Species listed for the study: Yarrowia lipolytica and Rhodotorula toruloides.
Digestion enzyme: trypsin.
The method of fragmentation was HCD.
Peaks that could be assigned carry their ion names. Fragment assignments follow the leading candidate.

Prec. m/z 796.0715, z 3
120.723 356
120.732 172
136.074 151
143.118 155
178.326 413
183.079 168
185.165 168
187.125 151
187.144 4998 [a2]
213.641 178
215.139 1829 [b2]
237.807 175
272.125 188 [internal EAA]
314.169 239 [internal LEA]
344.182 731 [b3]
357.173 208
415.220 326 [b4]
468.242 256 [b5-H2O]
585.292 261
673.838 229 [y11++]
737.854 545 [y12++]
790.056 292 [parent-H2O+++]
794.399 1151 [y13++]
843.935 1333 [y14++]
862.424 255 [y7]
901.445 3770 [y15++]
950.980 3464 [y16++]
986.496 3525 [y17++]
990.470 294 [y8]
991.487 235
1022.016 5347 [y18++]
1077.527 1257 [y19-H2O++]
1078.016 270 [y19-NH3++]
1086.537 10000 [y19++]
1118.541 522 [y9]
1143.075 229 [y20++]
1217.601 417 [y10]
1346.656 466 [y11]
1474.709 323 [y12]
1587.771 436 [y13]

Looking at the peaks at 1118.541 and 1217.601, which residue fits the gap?
The two peaks differ by 99.060; this matches valine (V), residue mass 99.068.

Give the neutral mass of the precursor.
Neutral mass = 3 × (m/z − 1.00728) = 2385.193 Da.

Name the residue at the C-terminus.
Lysine (K)

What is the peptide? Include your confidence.
TLEAAVDVLQEVQQNEGMQRK
How sure: near certain, 99%

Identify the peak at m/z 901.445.
That's y15++ at m/z 901.445, in other words the last 15 residues (DVLQEVQQNEGMQRK), charge 2+.